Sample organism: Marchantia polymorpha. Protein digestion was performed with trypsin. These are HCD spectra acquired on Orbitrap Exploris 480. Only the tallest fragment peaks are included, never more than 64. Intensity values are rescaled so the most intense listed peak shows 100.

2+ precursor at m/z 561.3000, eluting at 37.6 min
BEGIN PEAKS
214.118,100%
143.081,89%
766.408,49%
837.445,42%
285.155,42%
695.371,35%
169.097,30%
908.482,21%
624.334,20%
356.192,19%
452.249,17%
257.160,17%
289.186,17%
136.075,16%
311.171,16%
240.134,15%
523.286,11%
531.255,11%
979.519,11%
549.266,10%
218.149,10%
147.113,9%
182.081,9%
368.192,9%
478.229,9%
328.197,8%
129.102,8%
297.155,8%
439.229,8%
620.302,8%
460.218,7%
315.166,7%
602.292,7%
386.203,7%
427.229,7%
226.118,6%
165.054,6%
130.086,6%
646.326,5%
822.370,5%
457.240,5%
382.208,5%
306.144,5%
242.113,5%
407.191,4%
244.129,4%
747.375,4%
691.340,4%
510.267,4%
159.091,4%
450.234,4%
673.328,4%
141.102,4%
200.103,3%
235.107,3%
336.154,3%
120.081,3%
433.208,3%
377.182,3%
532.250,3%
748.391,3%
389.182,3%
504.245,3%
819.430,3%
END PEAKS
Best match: AAAAAAATAYAAK
Probability: 0.99
Not ruled out: none
Elemental formula: C49H80N14O16; Error: -2.0 ppm; Explained intensity: 72%; Cleavages seen: 11 of 12; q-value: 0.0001; Observed mass: 1120.585 Da
Peak assignments:
147.113: y1+
218.149: y2+
289.186: y3+
452.249: y4+
523.286: y5+
624.334: y6+
695.371: y7+
766.408: y8+
837.445: y9+
908.482: y10+
979.519: y11+
143.081: b2+
214.118: b3+
285.155: b4+
356.192: b5+
427.229: b6+
129.102: y1-H2O+
130.086: y1-NH3+
748.391: y8-H2O+
819.430: y9-H2O+
257.160: a4+
328.197: a5+
226.118: internal AAT-H2O
235.107: internal AY
244.129: internal AAT
306.144: internal AYA
315.166: internal AAAT
336.154: internal TAY
377.182: internal AYAA
407.191: internal ATAY
136.075: imm Y